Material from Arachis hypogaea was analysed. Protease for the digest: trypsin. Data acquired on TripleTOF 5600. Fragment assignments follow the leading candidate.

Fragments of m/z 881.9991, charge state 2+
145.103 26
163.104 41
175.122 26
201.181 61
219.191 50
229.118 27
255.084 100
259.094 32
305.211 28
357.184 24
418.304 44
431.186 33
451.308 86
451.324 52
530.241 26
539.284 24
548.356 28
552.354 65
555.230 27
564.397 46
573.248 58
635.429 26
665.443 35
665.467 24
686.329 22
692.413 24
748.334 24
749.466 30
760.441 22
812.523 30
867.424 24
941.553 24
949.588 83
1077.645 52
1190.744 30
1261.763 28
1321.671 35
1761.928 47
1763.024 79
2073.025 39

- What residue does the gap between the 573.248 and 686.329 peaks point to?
  The gap is 113.081, which matches leucine or isoleucine (L/I), residue mass 113.084.

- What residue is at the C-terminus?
  Residue: lysine (K).

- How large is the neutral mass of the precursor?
  1761.984 Da, found by subtracting 1.00728 from the m/z and multiplying the difference by 2.

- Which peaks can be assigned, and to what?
  y6 (949.59); b6 (573.25); y1 (451.32); y7 (1077.65); y2 (564.40); y4 (749.47); y8 (1190.74); tag ion (305.21); y9 (1261.76); b6-H2O (555.23); y3 (635.43); b7 (686.33)

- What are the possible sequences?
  {"SDIDAALQSLNALK(itraq8)": "almost certain, 99%"}

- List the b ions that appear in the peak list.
  b6 and b7.

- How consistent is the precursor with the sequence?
  Against the calculated m/z of 881.9962, the error is +3.2 ppm.